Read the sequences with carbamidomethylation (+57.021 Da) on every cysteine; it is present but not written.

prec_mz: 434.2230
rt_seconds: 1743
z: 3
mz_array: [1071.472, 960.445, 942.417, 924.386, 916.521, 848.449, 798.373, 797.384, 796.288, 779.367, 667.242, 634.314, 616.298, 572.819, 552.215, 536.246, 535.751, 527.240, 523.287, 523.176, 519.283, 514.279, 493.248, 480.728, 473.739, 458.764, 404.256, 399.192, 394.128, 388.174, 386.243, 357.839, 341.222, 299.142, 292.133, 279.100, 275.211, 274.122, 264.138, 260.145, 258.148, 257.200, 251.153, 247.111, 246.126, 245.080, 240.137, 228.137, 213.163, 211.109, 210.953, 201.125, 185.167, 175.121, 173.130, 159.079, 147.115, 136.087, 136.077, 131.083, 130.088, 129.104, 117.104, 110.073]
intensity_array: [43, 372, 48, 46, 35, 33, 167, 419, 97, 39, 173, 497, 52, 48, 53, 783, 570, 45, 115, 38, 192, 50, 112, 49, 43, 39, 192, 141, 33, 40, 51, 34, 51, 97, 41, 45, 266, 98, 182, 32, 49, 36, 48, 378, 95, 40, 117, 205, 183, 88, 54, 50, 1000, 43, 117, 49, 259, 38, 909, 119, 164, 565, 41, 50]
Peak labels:
147.115  y1 +K
275.211  y2 +K
404.256  y3 +E
519.283  y4 +D
260.145  y4^2+
634.314  y5 +D
797.384  y6 +Y
399.192  y6^2+
960.445  y7 +Y
480.728  y7^2+
213.163  b2 +LV
341.222  b3 +Q
129.104  y1-H2O
130.088  y1-NH3
257.200  y2-H2O
386.243  y3-H2O
616.298  y5-H2O
779.367  y6-H2O
1071.472  y8-NH3
535.751  y8-H2O^2+
536.246  y8-NH3^2+
185.167  a2
228.137  int VQ
240.137  int EK-H2O
245.080  int DE
258.148  int EK
264.138  int QY-CO
279.100  int YD
292.133  int QY
394.128  int YDD
523.176  int YDDE
136.077  imm. Y
Leading candidate: LVQYYDDEKK
Certainty: almost certain
Competing matches: -
Mods: none | Elemental formula: C59H89N13O20 | Mass error: +9.6 ppm | Bonds covered: 8 of 9 | From protein: Kelch-like protein 14 (KLHL14, Q9P2G3) | Protein positions: 341-350 | Species: Homo sapiens | Precursor neutral mass: 1299.647 Da | Order not fixed by the main ion series: L1-V2

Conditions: Sample origin: Homo sapiens. Tandem mass spectra were obtained by HCD.